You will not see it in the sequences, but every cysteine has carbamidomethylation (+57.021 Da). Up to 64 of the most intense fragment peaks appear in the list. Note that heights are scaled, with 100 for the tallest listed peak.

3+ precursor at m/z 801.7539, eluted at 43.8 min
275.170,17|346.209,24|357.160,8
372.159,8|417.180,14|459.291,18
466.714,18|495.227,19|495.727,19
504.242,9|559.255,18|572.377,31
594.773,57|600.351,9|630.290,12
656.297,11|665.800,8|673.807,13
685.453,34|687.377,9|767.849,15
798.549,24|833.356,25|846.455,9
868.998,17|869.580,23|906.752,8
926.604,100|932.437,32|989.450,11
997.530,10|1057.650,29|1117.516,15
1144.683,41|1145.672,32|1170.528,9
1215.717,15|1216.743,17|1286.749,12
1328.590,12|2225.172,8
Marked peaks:
mz,ion
1215.717,y12
1286.749,y13 +A
989.450,b10
1117.516,b11 +Q
1170.528,b12-H2O
1328.590,b14-H2O
Possible sequences:
1) EALAGSPYAEQASANVEKLLALAS, 60%
2) another sequence or form, 40%
Measured neutral mass: 2402.240 Da

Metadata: The sample was obtained from Myxococcus xanthus DK 1622. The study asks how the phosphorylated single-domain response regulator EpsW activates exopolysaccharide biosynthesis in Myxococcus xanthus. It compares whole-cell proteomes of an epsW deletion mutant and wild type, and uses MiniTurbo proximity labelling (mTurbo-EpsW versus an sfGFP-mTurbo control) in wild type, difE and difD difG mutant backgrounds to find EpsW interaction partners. Recorded for this sample: strain: DK1622 background; material: cells. Protein cleavage by trypsin. Mass spectrometer Orbitrap Exploris 480, fragmentation HCD.